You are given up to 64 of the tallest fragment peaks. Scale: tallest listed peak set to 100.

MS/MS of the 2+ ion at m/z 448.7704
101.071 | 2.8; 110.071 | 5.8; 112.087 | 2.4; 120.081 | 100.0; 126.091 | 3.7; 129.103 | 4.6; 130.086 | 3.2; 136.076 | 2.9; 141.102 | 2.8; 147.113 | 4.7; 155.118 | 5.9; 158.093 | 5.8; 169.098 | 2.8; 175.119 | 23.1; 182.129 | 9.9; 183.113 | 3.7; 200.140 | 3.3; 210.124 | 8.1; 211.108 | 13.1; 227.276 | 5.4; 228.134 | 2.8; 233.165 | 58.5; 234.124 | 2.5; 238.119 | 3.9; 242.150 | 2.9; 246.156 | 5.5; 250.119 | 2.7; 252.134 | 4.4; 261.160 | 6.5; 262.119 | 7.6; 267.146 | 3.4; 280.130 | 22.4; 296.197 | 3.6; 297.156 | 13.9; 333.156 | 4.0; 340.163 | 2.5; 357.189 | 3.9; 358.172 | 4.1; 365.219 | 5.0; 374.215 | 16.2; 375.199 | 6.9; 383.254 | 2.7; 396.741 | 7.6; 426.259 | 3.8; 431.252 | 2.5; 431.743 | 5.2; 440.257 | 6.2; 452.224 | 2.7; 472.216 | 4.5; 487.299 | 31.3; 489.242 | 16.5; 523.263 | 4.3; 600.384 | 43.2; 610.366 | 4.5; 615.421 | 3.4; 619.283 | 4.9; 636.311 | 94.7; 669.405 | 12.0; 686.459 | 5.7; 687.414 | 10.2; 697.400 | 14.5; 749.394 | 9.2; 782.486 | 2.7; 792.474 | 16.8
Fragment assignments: 175.119 = y1, 246.156 = y2, 374.215 = y3, 487.299 = y4, 600.384 = y5, 669.405 = y6, 782.486 = y7, 228.134 = b2, 297.156 = b3, 158.093 = y1-17, 357.189 = y3-17, 210.124 = b2-18, 211.108 = b2-17, 280.130 = b3-17, 200.140 = a2, 440.257 = p-17^2, 296.197 = internal-LS[-18.0106]L, 101.071 = imm Q, 112.087 = imm R-17
Best match: NLS[-18.0106]LLQAR, 0.85
Chemical formula: C39H69N13O11; Precursor mass error: +2.6 ppm; Matched intensity: 31%; Bonds covered: 7 of 7

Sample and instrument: The digest was prepared with trypsin. The fragmentation method was HCD.